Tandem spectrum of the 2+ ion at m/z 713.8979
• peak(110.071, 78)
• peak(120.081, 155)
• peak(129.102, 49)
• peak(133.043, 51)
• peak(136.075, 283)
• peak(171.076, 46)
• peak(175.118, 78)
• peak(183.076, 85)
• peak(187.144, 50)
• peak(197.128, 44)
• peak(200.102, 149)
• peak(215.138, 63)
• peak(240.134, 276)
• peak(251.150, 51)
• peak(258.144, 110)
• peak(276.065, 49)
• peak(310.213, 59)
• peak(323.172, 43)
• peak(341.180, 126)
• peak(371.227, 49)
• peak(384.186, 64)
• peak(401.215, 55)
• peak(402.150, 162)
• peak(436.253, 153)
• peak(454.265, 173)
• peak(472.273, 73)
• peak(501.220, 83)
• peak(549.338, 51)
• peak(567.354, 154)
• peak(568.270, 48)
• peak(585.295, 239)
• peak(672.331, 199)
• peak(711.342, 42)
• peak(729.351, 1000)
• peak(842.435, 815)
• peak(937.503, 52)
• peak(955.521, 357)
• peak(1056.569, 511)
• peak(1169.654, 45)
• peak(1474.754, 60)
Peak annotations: {"y1": 175.118, "y3": 401.215, "y5": 585.295, "y6": 672.331, "y7": 729.351, "y8": 842.435, "y9": 955.521, "y10": 1056.569, "y11": 1169.654, "b3": 258.144, "b4": 371.227, "b5": 472.273, "y3-NH3": 384.186, "y5-NH3": 568.270, "y7-H2O": 711.342, "y9-H2O": 937.503, "b3-H2O": 240.134, "b5-H2O": 454.265, "b6-H2O": 567.354, "internal LT-CO": 187.144, "internal LT-H2O": 197.128, "internal LT": 215.138}
Match: GSLLTILGSPSPER 0.99
PTMs: none | Molecular formula: C62H107N17O21 | Precursor error: -1.0 ppm | Matched intensity: 72% | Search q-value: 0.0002 | Neutral mass: 1425.781 Da

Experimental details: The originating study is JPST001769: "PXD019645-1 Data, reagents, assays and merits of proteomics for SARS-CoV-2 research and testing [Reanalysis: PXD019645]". Enzyme used for proteolysis: trypsin. Data acquired on Orbitrap Fusion Lumos.